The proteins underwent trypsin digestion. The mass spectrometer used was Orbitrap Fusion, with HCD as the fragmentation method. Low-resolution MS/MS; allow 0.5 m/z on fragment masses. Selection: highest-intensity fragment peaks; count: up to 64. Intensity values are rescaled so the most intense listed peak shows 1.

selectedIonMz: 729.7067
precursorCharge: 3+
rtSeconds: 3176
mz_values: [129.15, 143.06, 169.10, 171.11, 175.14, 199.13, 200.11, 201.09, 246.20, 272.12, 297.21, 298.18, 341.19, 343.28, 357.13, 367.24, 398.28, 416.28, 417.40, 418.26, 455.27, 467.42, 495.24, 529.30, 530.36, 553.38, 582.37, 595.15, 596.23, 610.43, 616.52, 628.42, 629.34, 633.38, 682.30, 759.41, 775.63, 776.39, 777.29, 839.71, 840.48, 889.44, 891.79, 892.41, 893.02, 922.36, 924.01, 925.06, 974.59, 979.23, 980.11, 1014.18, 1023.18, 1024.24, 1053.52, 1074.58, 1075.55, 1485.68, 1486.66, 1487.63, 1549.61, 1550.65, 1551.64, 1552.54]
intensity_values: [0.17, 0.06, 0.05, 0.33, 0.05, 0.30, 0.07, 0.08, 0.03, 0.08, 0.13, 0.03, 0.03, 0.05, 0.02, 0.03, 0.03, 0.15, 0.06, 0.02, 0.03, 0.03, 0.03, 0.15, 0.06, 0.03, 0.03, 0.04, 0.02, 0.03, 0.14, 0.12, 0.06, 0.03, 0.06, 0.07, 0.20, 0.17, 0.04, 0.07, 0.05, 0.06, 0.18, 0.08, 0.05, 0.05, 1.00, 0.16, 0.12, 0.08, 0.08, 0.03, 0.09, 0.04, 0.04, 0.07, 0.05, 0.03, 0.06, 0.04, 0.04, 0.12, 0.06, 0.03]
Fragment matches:
y1	175.14
y2	246.20
y4	416.28
y5	529.30
y6	628.42
y7	759.41
y8	922.36
y14	1550.65
y14^2	775.63
y17^2	924.01
y18^2	974.59
y19^2	1023.18
b2	143.06
b4^2	171.11
b13^2	633.38
y4-H2O	398.28
y17^3 or y11-H2O^2	616.52
y4 13C	417.40
y5 13C	530.36
y6 13C	629.34
y14 13C	1551.64
Peptide call: AAPTPAKPM[Oxidation]GPN[Deamidated]DYMVIGLAR
Certainty: 0.50
Other possibilities: AAPTPAKPMGPN[Deamidated]DYM[Oxidation]VIGLAR (confidence 0.40)
The peaks do not settle the modification site.